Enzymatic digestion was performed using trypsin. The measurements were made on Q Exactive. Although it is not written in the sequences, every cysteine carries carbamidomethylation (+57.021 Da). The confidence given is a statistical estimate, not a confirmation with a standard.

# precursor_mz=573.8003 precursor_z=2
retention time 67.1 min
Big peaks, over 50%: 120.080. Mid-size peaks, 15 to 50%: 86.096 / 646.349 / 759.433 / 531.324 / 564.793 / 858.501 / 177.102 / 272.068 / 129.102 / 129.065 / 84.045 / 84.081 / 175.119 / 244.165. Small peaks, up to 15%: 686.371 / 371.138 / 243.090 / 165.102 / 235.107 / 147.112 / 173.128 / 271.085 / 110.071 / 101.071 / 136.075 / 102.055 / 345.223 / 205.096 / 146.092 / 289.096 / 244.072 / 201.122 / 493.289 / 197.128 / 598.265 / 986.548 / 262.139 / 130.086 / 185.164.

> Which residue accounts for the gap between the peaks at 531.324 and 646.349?
With a residue mass of 115.027, aspartate (D) matches the gap of 115.025.

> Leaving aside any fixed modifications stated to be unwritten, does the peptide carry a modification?
No, nothing to report.

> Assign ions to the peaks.
m/z 175.119: y1 +R
m/z 345.223: y3 +VA
m/z 531.324: y5 +SV
m/z 646.349: y6 +D
m/z 759.433: y7 +I
m/z 858.501: y8 +V
m/z 289.096: b2 +QC
m/z 271.085: b2-H2O
m/z 272.068: b2-NH3
m/z 371.138: b3-NH3
m/z 598.265: b5-H2O
m/z 101.071: a1
m/z 564.793: precursor-H2O(2+)
m/z 84.045: immonium Q-NH3
m/z 86.096: immonium L/I

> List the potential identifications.
#1 QCVIDSVVAR [99%]